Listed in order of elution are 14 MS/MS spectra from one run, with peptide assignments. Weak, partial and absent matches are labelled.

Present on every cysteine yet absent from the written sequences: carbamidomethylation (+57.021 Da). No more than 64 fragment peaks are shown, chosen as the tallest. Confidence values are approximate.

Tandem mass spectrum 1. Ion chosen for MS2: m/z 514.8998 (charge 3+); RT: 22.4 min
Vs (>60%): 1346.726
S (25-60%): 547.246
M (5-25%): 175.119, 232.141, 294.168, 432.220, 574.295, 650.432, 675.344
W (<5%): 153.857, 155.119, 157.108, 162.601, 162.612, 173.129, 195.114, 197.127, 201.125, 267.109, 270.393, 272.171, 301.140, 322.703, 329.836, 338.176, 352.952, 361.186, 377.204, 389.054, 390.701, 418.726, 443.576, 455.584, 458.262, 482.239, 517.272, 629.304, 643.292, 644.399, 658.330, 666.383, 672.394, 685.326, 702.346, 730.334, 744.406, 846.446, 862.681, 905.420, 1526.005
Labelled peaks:
| m/z | ion |
|---|---|
| 175.119 | y1 +R |
| 232.141 | y2 +G |
| 361.186 | y3 +E |
| 432.220 | y4 +A |
| 547.246 | y5 +D |
| 675.344 | y6 +K |
| 338.176 | y6(2+) |
| 294.168 | b2 +RH |
| 157.108 | y1-H2O |
| 377.204 | b3-H3PO4 |
| 482.239 | precursor-H3PO4(3+) |
Candidate sequences:
- RHT(ph)LS(ph)LKDAEGR, firm
Mass error: +1.5 ppm
Intensity explained: 31%

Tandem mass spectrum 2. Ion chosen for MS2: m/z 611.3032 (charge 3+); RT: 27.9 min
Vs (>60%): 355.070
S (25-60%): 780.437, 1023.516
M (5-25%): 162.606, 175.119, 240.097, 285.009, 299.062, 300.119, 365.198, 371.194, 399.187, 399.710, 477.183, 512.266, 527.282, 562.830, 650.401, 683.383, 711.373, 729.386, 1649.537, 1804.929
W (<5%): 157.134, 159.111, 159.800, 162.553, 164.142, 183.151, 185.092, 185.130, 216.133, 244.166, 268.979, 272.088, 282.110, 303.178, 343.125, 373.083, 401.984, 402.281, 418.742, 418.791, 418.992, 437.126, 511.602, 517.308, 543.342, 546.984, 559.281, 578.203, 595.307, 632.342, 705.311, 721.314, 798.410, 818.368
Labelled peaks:
| m/z | ion |
|---|---|
| 175.119 | y1 +R |
| 402.281 | y3 +VK |
| 517.308 | y4 +D |
| 632.342 | y5 +D |
| 729.386 | y6 +P |
| 365.198 | y6(2+) |
| 185.130 | b2 +AI |
| 711.373 | y6-H2O |
| 798.410 | y7-H3PO4 |
| 399.710 | y7-H3PO4(2+) |
| 1023.516 | y9-H3PO4 |
| 512.266 | y9-H3PO4(2+) |
| 595.307 | b6-NH3 |
| 157.134 | a2 |
| 282.110 | internal-PSD-H2O |
| 300.119 | internal-PSD |
| 399.187 | internal-PSDV |
Candidate sequences:
- AIKPSDVPQS(ph)PDDVKR, firm
Mass error: +0.0 ppm
Intensity explained: 28%

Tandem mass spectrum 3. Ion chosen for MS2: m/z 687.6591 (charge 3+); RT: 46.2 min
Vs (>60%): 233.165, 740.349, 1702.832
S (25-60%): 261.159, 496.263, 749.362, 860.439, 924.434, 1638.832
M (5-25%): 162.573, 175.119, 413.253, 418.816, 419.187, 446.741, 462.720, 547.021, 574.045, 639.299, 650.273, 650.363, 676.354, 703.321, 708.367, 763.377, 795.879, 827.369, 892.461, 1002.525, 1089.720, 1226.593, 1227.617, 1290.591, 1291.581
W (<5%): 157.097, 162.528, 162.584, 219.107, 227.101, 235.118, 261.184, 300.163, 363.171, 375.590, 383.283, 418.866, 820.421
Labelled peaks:
| m/z | ion |
|---|---|
| 175.119 | y1 +R |
| 496.263 | y4 +PSH |
| 740.349 | y6 +PM(ox) |
| 924.434 | y8 +PS |
| 462.720 | y8(2+) |
| 261.159 | b2 +FI |
| 676.354 | y6-CH4SO |
| 860.439 | y8-CH4SO |
| 1290.591 | y12-H3PO4 |
| 1702.832 | y16-H3PO4 |
| 413.253 | b4-H2O |
| 233.165 | a2 |
Candidate sequences:
- FILGKNPS(ph)EAPSPM(ox)PSHR, good
Mass error: +0.2 ppm
Intensity explained: 61%

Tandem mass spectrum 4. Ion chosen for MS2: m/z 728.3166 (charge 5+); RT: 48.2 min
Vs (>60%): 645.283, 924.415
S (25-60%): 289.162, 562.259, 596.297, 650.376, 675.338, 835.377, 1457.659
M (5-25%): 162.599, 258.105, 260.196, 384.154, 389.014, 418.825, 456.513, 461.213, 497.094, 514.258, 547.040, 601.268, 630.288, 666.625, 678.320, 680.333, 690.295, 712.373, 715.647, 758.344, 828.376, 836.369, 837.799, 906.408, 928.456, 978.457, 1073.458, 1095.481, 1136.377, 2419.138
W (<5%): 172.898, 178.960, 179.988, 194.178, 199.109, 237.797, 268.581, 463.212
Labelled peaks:
| m/z | ion |
|---|---|
| 289.162 | y2 +NR |
| 461.213 | y4 +GD |
| 562.259 | y5 +T |
| 675.338 | y6 +I |
| 835.377 | y7 +C |
| 906.408 | y8 +A |
| 715.647 | b18(3+) |
| 690.295 | y13-NH3(2+) |
Candidate sequences:
- EKAEEAHVDAHYYEQSQEPTGTCAACITGDNR, tentative

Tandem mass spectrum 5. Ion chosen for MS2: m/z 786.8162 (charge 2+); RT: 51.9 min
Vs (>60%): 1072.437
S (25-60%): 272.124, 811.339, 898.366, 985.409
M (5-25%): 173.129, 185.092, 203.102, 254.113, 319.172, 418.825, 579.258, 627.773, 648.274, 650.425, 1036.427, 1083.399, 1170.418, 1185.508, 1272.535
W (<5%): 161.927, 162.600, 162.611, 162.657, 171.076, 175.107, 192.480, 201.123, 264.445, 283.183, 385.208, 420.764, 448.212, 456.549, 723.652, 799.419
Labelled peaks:
| m/z | ion |
|---|---|
| 319.172 | y3 +GSR |
| 448.212 | y4 +E |
| 579.258 | y5 +M |
| 1083.399 | y9 |
| 1170.418 | y10 +S |
| 203.102 | b2 +TT |
| 648.274 | y6-H3PO4 |
| 811.339 | y7-H3PO4 |
| 898.366 | y8-H3PO4 |
| 985.409 | y9-H3PO4 |
| 1072.437 | y10-H3PO4 |
| 1185.508 | y11-H3PO4 |
| 1272.535 | y12-H3PO4 |
| 185.092 | b2-H2O |
| 272.124 | b3-H2O |
| 385.208 | b4-H2O |
| 175.107 | a2 |
| 173.129 | internal-SL-CO |
| 201.123 | internal-SL |
Candidate sequences:
- TTSLSSSYS(ph)MEGSR, firm
Mass error: +0.2 ppm
Intensity explained: 82%

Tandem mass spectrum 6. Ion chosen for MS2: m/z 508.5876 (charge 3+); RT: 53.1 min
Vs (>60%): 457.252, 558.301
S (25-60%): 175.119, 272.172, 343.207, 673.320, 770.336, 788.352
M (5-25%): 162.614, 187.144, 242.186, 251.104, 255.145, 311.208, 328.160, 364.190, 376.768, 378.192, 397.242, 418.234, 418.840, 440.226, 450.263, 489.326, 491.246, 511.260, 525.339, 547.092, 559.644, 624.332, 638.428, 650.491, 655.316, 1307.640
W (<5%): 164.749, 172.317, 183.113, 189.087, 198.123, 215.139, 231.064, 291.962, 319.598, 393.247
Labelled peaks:
| m/z | ion |
|---|---|
| 175.119 | y1 +R |
| 272.172 | y2 +P |
| 343.207 | y3 +A |
| 457.252 | y4 +N |
| 558.301 | y5 +T |
| 673.320 | y6 +D |
| 788.352 | y7 +D |
| 242.186 | b2 +LK |
| 255.145 | y2-NH3 |
| 440.226 | y4-NH3 |
| 655.316 | y6-H2O |
| 328.160 | y6-H2O(2+) |
| 770.336 | y7-H2O |
| 311.208 | b3-H3PO4 |
| 525.339 | b5-H3PO4 |
| 638.428 | b6-H3PO4 |
| 187.144 | internal-IT-CO |
| 215.139 | internal-IT |
Candidate sequences:
- LKS(ph)ITLDDTNAPR, fair
- LKSIT(ph)LDDTNAPR, speculative

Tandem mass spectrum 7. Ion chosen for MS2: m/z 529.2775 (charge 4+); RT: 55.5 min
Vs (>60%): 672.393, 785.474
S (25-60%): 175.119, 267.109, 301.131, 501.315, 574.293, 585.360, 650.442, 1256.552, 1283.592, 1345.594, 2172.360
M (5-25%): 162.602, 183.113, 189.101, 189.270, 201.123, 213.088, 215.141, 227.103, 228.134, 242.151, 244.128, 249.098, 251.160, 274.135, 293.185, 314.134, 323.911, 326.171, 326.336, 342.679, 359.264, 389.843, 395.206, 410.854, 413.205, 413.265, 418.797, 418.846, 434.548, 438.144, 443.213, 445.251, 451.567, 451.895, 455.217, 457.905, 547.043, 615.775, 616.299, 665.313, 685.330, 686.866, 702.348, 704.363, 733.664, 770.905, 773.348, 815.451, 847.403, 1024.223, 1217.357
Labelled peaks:
| m/z | ion |
|---|---|
| 359.264 | y3 +VLK |
| 585.360 | y5 +PE |
| 293.185 | y5(2+) |
| 672.393 | y6 +S |
| 785.474 | y7 +I |
| 267.109 | b2 +HE |
| 395.206 | b3 +K |
| 615.775 | b10(2+) |
| 410.854 | b10(3+) |
| 665.313 | b11(2+) +V |
| 249.098 | b2-H2O |
| 189.101 | b3-H2O(2+) |
| 445.251 | b8-H3PO4(2+) |
| 314.134 | internal-SPE |
| 326.171 | internal-PEV |
| 413.205 | internal-SPEV |
Candidate sequences:
- HEKS(ph)PSKLNEVISPEVLK, fair
- HEKSPS(ph)KLNEVISPEVLK, speculative

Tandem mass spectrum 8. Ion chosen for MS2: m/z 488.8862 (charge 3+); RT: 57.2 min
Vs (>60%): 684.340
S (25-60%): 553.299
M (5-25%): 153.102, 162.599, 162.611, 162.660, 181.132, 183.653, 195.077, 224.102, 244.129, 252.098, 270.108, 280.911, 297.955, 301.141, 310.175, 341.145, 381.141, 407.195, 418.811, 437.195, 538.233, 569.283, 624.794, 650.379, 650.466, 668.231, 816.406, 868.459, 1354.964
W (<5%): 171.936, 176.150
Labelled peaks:
| m/z | ion |
|---|---|
| 310.175 | y2 +YK |
| 553.299 | y4 +DK |
| 684.340 | y5 +M |
| 868.459 | y7 +AI |
| 668.231 | b6 |
| 569.283 | y10-H3PO4(2+) |
| 244.129 | internal-DK |
| 407.195 | internal-DKY |
| 538.233 | internal-MDKY |
Candidate sequences:
- TQS(ph)AEAIMDKYK, good
Mass error: +0.0 ppm
Intensity explained: 51%

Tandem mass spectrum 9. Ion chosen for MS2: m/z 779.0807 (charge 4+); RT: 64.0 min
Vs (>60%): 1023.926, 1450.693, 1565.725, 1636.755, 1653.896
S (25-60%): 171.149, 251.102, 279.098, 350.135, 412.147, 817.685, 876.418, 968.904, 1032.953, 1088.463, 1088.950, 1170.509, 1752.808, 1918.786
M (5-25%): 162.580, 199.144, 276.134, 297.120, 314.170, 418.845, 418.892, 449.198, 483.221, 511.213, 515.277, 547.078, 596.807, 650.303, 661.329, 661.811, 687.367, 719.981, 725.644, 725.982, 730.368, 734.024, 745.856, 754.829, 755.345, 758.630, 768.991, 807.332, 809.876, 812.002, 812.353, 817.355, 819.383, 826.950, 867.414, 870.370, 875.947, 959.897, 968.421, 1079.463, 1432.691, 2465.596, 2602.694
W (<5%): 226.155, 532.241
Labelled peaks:
| m/z | ion |
|---|---|
| 515.277 | y9(2+) |
| 596.807 | y10(2+) +Y |
| 661.329 | y11(2+) +E |
| 1450.693 | y12 +E |
| 1565.725 | y13 +D |
| 1636.755 | y14 +A |
| 199.144 | b2 +VV |
| 314.170 | b3 +D |
| 1432.691 | y12-H2O |
| 809.876 | y14-H2O(2+) |
| 968.421 | y17-H3PO4(2+) |
| 1170.509 | y20-H3PO4(2+) |
| 171.149 | a2 |
| 350.135 | internal-DYA |
Candidate sequences:
- VVDYAQFQES(ph)DDADEEYGRESARPEK, good
Mass error: +0.1 ppm
Intensity explained: 34%

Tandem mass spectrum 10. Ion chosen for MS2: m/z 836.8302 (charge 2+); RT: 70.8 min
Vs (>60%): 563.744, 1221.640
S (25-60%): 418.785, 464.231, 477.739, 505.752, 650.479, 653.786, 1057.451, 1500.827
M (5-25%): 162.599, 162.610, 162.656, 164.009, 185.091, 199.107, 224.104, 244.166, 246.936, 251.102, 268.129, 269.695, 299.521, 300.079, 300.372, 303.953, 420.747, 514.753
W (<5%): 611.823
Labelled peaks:
| m/z | ion |
|---|---|
| 244.166 | y2 +PK |
| 1057.451 | y9 |
| 251.102 | b2 +YS |
| 563.744 | y10-H3PO4(2+) |
Candidate sequences:
- YSPTS(ph)PTYSPTS(ph)PK, speculative
- YSPTS(ph)PTYS(ph)PTSPK, speculative
- YSPTS(ph)PTYSPT(ph)SPK, speculative

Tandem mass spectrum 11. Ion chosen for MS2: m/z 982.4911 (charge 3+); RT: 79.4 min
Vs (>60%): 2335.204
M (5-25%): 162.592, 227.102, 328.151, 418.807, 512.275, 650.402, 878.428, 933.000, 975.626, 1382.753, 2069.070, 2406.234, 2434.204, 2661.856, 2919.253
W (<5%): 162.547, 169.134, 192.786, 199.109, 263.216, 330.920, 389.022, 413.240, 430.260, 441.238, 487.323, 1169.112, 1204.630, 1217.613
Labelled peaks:
| m/z | ion |
|---|---|
| 2434.204 | y23 |
| 1217.613 | y23(2+) |
| 199.109 | b2 +TP |
| 328.151 | b3 +E |
| 441.238 | b4 +L |
| 512.275 | b5 +A |
| 413.240 | y4-NH3 |
| 1382.753 | y13-H3PO4 |
| 2069.070 | y20-H3PO4 |
Candidate sequences:
- TPELAPVAPSATDSKPVSEFRPAS(ph)PVSK, tentative
- TPELAPVAPSATDS(ph)KPVSEFRPASPVSK, speculative
- TPELAPVAPS(ph)ATDSKPVSEFRPASPVSK, speculative
- TPELAPVAPSATDSKPVS(ph)EFRPASPVSK, speculative

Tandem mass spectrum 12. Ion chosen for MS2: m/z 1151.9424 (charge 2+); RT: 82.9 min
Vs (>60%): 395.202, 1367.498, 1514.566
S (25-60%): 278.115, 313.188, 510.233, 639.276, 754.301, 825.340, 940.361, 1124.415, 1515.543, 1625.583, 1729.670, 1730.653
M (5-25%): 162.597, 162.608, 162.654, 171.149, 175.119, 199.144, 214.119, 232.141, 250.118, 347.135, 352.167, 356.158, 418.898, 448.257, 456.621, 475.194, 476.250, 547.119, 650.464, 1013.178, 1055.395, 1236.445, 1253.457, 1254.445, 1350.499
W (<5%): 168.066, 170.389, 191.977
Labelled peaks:
| m/z | ion |
|---|---|
| 175.119 | y1 +R |
| 232.141 | y2 +G |
| 395.202 | y3 +Y |
| 510.233 | y4 +D |
| 639.276 | y5 +E |
| 754.301 | y6 +D |
| 825.340 | y7 +A |
| 940.361 | y8 +D |
| 1055.395 | y9 +D |
| 199.144 | b2 +VV |
| 313.188 | b3 +N |
| 476.250 | b4 +Y |
| 1124.415 | y10-H3PO4 |
| 1253.457 | y11-H3PO4 |
| 1367.498 | y12-H3PO4 |
| 1514.566 | y13-H3PO4 |
| 1729.670 | y15-H3PO4 |
| 171.149 | a2 |
| 448.257 | a4 |
| 214.119 | internal-VN |
| 250.118 | internal-NY-CO |
| 278.115 | internal-NY |
Candidate sequences:
- VVNYSQFNES(ph)DDADEDYGR, firm
Mass error: +0.1 ppm
Intensity explained: 72%

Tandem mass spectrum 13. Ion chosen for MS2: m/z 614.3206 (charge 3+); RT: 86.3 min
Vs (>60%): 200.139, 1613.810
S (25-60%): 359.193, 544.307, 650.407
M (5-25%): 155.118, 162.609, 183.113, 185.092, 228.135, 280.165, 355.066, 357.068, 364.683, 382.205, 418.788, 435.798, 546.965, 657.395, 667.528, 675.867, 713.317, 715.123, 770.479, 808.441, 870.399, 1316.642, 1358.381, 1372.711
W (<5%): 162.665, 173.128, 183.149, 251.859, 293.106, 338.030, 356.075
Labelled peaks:
| m/z | ion |
|---|---|
| 359.193 | y3 +PDK |
| 544.307 | y5 +GK |
| 657.395 | y6 +I |
| 770.479 | y7 +L |
| 1316.642 | y12 |
| 1613.810 | y15 +PSL |
| 228.135 | b2 +NL |
| 200.139 | a2 |
| 185.092 | internal-PS |
Candidate sequences:
- NLPSLGDNEMLIGKPDK, good
Mass error: -0.0 ppm
Intensity explained: 53%

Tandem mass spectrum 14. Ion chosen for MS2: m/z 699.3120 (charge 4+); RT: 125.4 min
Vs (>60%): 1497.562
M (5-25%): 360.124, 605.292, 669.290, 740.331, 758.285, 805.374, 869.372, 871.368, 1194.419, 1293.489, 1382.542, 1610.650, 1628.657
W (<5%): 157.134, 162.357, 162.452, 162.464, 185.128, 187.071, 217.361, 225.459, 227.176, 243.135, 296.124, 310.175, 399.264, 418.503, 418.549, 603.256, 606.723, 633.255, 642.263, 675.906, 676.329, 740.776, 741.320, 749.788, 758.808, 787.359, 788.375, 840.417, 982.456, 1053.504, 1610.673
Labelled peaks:
| m/z | ion |
|---|---|
| 310.175 | y2 +YK |
| 669.290 | y5 +PM(ox)D |
| 740.331 | y6 +A |
| 869.372 | y7 +E |
| 982.456 | y8 +L |
| 1053.504 | y9 +A |
| 758.285 | b13(2+) |
| 1628.657 | b14 +L |
| 871.368 | b15(2+) +L |
| 605.292 | y5-CH4SO |
| 676.329 | y6-CH4SO |
| 805.374 | y7-CH4SO |
| 606.723 | b10-H2O(2+) |
| 1382.542 | b12-H2O |
| 1497.562 | b13-H2O |
| 749.788 | b13-NH3(2+) |
| 1610.650 | b14-H2O |
| 157.134 | internal-LA-CO |
| 185.128 | internal-LA |
| 187.071 | internal-AD |
| 227.176 | internal-LL |
| 243.135 | internal-LE |
| 360.124 | internal-PM(ox)D |
Candidate sequences:
- EHSNEHVTES(ph)VADLLALEAPM(ox)DYK, tentative
- EHS(ph)NEHVTESVADLLALEAPM(ox)DYK, speculative
- EHSNEHVT(ph)ESVADLLALEAPM(ox)DYK, speculative

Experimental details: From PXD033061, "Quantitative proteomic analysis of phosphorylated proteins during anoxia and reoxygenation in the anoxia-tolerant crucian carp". The sample was obtained from Carassius carassius. Experimental condition: material: brain; extract: phosphopeptides (TiO2 enrichment). Peptides were generated by digestion with trypsin. Mass spectrometer: Q Exactive.